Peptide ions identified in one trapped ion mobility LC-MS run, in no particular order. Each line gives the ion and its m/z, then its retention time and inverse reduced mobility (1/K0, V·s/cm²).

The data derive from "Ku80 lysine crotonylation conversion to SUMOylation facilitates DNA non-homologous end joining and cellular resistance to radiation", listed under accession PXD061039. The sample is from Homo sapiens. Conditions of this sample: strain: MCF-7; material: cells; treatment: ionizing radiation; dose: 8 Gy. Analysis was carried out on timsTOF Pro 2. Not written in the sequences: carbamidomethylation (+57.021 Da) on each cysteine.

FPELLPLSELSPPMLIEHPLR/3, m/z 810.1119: 84.1 min, 1/K0 0.958
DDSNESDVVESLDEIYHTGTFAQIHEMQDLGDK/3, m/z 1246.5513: 77.4 min, 1/K0 1.166
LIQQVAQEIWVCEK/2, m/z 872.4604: 55.8 min, 1/K0 1.125
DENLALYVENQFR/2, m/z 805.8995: 67.0 min, 1/K0 1.065
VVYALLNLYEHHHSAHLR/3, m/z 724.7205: 30.6 min, 1/K0 0.982
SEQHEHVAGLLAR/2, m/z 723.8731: 8.0 min, 1/K0 1.026
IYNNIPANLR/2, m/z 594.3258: 25.8 min, 1/K0 0.898
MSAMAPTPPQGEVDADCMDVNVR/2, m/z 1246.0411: 44.9 min, 1/K0 1.293
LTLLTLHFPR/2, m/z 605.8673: 57.0 min, 1/K0 0.958
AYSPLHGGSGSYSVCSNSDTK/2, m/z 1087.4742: 14.7 min, 1/K0 1.191
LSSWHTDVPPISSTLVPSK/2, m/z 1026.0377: 50.0 min, 1/K0 1.178
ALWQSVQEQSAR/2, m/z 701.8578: 25.5 min, 1/K0 0.985
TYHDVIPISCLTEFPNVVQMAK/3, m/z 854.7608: 76.9 min, 1/K0 0.966
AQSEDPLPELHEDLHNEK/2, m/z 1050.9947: 25.7 min, 1/K0 1.213
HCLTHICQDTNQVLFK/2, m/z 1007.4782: 25.9 min, 1/K0 1.195
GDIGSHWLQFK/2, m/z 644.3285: 37.6 min, 1/K0 0.979
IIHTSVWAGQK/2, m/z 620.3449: 12.6 min, 1/K0 0.944
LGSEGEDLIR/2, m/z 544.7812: 21.4 min, 1/K0 0.871
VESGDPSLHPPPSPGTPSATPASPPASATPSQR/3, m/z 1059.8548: 28.0 min, 1/K0 1.043
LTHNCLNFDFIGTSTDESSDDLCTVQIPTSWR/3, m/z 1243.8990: 76.7 min, 1/K0 1.130
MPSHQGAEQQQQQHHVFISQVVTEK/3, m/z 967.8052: 14.2 min, 1/K0 1.077
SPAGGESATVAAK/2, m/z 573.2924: 5.2 min, 1/K0 0.895
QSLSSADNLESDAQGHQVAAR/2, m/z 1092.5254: 18.0 min, 1/K0 1.217
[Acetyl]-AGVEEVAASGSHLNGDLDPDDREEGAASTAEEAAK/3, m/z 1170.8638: 46.1 min, 1/K0 1.227
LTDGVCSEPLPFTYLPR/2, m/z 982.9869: 68.6 min, 1/K0 1.166
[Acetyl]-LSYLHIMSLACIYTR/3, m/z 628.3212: 89.1 min, 1/K0 0.883
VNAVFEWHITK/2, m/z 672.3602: 38.5 min, 1/K0 1.008
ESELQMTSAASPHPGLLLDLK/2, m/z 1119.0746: 57.0 min, 1/K0 1.308
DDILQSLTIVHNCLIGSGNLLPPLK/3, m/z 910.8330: 85.0 min, 1/K0 1.043
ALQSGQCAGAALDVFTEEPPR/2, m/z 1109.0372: 52.7 min, 1/K0 1.230
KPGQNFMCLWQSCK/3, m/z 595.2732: 38.0 min, 1/K0 0.825
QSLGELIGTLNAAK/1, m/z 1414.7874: 57.3 min, 1/K0 0.801
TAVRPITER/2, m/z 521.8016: 5.1 min, 1/K0 0.886
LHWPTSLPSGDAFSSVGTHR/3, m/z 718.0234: 46.4 min, 1/K0 0.970
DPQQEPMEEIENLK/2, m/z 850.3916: 47.1 min, 1/K0 1.090
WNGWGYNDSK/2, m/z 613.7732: 23.4 min, 1/K0 0.896
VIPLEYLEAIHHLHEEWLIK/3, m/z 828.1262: 73.5 min, 1/K0 1.063
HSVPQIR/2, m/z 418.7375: 3.8 min, 1/K0 0.765
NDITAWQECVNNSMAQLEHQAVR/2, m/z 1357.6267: 71.2 min, 1/K0 1.328
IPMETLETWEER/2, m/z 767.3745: 48.8 min, 1/K0 1.046
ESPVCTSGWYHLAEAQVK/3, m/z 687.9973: 44.2 min, 1/K0 0.900
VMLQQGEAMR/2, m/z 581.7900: 13.9 min, 1/K0 0.913
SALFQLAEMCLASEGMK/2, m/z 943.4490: 76.1 min, 1/K0 1.154
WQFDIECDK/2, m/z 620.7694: 40.4 min, 1/K0 0.949
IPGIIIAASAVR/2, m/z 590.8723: 50.4 min, 1/K0 0.933
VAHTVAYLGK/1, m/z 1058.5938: 7.9 min, 1/K0 1.164
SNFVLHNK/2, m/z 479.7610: 4.5 min, 1/K0 0.828
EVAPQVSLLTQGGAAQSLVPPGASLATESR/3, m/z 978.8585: 71.0 min, 1/K0 1.038
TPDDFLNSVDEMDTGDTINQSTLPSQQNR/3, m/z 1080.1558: 63.3 min, 1/K0 1.046
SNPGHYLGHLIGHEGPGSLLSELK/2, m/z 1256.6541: 50.6 min, 1/K0 1.350
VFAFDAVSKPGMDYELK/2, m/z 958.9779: 52.0 min, 1/K0 1.210
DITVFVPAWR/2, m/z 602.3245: 68.1 min, 1/K0 0.908
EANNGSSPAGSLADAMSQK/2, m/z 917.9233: 27.6 min, 1/K0 1.133
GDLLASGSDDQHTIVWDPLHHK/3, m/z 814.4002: 43.1 min, 1/K0 1.032
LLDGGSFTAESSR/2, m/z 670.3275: 25.2 min, 1/K0 0.968
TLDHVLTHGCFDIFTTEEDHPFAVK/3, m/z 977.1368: 58.7 min, 1/K0 1.125
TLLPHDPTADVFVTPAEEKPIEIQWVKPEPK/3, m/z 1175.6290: 63.2 min, 1/K0 1.195
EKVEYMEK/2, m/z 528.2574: 4.9 min, 1/K0 0.864
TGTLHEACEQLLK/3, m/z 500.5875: 20.3 min, 1/K0 0.772
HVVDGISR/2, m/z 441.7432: 3.7 min, 1/K0 0.824
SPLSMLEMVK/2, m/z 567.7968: 57.8 min, 1/K0 0.884
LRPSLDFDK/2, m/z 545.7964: 20.8 min, 1/K0 0.901